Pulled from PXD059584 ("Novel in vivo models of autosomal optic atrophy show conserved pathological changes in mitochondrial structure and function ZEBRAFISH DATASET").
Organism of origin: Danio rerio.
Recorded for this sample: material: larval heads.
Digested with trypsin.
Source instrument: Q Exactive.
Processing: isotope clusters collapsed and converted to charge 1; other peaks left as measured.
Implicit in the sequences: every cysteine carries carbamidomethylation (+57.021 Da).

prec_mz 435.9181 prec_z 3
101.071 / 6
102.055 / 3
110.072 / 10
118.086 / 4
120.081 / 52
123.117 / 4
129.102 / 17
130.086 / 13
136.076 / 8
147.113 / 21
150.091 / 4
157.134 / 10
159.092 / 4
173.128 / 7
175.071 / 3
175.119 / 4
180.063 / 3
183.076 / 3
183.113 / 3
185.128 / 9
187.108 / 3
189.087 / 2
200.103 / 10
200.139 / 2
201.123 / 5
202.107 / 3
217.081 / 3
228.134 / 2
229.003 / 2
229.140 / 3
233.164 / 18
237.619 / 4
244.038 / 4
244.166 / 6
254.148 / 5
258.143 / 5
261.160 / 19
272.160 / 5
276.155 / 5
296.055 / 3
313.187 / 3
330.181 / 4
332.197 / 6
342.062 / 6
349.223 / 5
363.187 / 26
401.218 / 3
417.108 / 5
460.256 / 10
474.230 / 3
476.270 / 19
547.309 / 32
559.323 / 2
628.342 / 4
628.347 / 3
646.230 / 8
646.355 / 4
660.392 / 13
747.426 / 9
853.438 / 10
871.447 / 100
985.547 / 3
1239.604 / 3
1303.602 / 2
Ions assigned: {"147.113": "y1", "276.155": "y2", "363.187": "y3", "476.270": "y4", "547.309": "y5", "660.392": "y6", "747.426": "y7", "261.160": "b2", "332.197": "b3", "460.256": "b4", "559.323": "b5", "646.355": "b6", "129.102": "y1-H2O", "130.086": "y1-NH3", "258.143": "y2-H2O", "628.347": "b6-H2O", "233.164": "a2", "157.134": "internal-LA-CO", "173.128": "internal-SL-CO", "183.113": "internal-SL-H2O", "185.128": "internal-LA", "187.108": "internal-VS", "189.087": "internal-SE-CO", "200.103": "internal-AQ", "200.139": "internal-QV-CO", "201.123": "internal-SL", "217.081": "internal-SE", "228.134": "internal-QV", "254.148": "internal-SLA-H2O", "272.160": "internal-SLA", "313.187": "internal-LAQ", "101.071": "imm. Q", "102.055": "imm. E", "120.081": "imm. F"}
Peptide candidates:
- FLAQVSLALSEK	very strong, 99%
Modifications: none | Chemical formula: C60H100N14O18 | Error: -1.2 ppm | Intensity explained: 61% | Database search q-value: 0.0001 | Protein match: Hbae3 protein (hbae3, Q7ZYZ4) | Residues: 130-141 | Species: Danio rerio | Residues the ladder does not order: F1-L2